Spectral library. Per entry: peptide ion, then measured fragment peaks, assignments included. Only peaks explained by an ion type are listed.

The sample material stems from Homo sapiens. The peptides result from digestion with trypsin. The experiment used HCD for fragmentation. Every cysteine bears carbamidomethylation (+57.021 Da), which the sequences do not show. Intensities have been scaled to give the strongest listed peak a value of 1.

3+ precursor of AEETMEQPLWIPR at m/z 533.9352
```text
101.072,0.156 (Imm-Q)
102.056,0.289 (Imm-E)
104.053,0.096 (Imm-M)
159.092,0.234 (Imm-W)
173.093,0.317 (a2)
175.119,0.162 (y1)
183.150,0.239 (int(PL-CO))
201.087,0.324 (b2)
211.144,0.108 (int(PL))
233.096,0.073 (int(TM))
240.098,0.100 (int(EQ-H2O))
255.146,0.183 (y2-NH3)
258.109,0.087 (int(EQ))
261.091,0.081 (int(ME))
272.173,0.369 (y2)
330.130,0.081 (b3)
385.257,0.248 (y3)
391.240,0.178 (y6(2+))
397.225,0.084 (int(PLW))
413.168,0.078 (b4-H2O)
431.178,0.086 (b4)
544.207,0.083 (b5-H2O)
562.219,0.091 (b5)
571.336,1.000 (y4)
684.420,0.198 (y5)
691.261,0.083 (b6)
781.474,0.640 (y6)
```
Confidence in the match: 99%

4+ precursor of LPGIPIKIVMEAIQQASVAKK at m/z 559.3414
```text
101.072,0.545 (Imm-Q)
104.054,0.241 (Imm-M)
129.103,1.000 (y1-H2O)
147.114,0.233 (y1)
155.083,0.619 (int(PG))
183.151,0.480 (a2)
185.166,0.296 (int(IV-CO))
200.140,0.274 (int(AK))
211.145,0.377 (b2)
213.161,0.229 (int(IV))
268.168,0.723 (b3)
353.256,0.362 (a4)
381.251,0.350 (b4)
421.745,0.208 (y8-NH3(2+))
531.069,0.411 (y20(4+))
531.321,0.334 (y20(4+) isotope)
532.352,0.512 (y5)
603.389,0.506 (y6)
618.705,0.298 (y17(3+))
631.883,0.227 (b12(2+))
707.756,0.238 (y20(3+))
708.090,0.387 (y20(3+) isotope)
731.446,0.576 (y7)
842.480,0.248 (y8-NH3)
843.482,0.301 (b16-NH3(2+))
859.505,0.423 (y8)
```
Confidence in the match: 99%

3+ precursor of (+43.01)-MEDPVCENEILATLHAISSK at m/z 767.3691
```text
102.055,0.235 (Imm-E)
129.102,0.182 (y1-H2O)
133.043,0.176 (Imm-C(cam))
147.059,0.323 (a1)
147.113,0.180 (y1)
216.098,0.164 (int(EN-CO))
244.093,0.257 (int(EN))
276.101,1.000 (a2)
304.096,0.685 (b2)
321.177,0.372 (y3)
322.185,0.187 (int(LHA))
419.123,0.951 (b3)
434.261,0.181 (y4)
505.298,0.280 (y5)
533.165,0.200 (int(CENE))
615.243,0.426 (b5)
642.356,0.426 (y6)
755.445,0.223 (y7)
775.274,0.200 (b6)
856.490,0.399 (y8)
904.313,0.183 (b7)
927.525,0.708 (y9)
941.491,0.213 (y17(2+))
1040.610,0.856 (y10)
1147.398,0.345 (b9)
1153.697,0.267 (y11)
```
Confidence in the match: 99%